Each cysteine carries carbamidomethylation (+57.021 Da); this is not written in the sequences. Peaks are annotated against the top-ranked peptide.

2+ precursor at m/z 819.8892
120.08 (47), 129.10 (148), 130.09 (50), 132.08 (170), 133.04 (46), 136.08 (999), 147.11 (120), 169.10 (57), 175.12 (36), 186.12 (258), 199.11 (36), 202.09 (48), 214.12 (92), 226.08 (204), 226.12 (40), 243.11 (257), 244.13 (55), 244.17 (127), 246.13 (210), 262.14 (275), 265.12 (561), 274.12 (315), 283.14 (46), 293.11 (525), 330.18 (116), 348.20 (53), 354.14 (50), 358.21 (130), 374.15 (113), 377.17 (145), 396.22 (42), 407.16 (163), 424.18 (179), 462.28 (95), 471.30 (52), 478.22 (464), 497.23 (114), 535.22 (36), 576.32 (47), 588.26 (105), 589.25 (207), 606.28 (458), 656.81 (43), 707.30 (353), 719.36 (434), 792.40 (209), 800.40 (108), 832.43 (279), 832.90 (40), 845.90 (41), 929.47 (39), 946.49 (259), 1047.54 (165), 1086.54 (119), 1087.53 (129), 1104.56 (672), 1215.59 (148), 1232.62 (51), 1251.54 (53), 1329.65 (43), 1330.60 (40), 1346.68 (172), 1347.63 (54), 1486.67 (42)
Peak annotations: 147.11 is y1 | 262.14 is y2 | 377.17 is y3 | 478.22 is y4 | 606.28 is y5 | 719.36 is y6 | 946.49 is y8 | 1047.54 is y9 | 1104.56 is y10 | 1232.62 is y11 | 293.11 is b2 | 407.16 is b3 | 535.22 is b4 | 129.10 is y1-H2O | 130.09 is y1-NH3 | 244.13 is y2-H2O | 588.26 is y5-H2O | 589.25 is y5-NH3 | 929.47 is y8-NH3 | 1087.53 is y10-NH3 | 1215.59 is y11-NH3 | 1329.65 is y12-NH3 | 265.12 is a2 | 243.11 is internal NQ | 136.08 is imm Y
Candidate: YENQGTNLLQTDS(fo)K
Confidence: good, 90%
Chemical formula: C68H107N19O28; Calculated mass: 1637.7533 Da; Error: +6.4 ppm; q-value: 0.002; Neutral mass: 1637.764 Da; Residues the ladder does not order: Y1-E2, N7-L8

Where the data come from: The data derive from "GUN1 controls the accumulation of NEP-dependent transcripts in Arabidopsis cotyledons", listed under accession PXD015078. Species sampled: Arabidopsis thaliana. Sample details: strain: Col-0; genotype: wild type; material: seedlings (cotyledons); treatment: none (no lincomycin); time: 6 days after sowing; extract: soluble protein fraction. Digestion protease: trypsin. MS used: Q Exactive.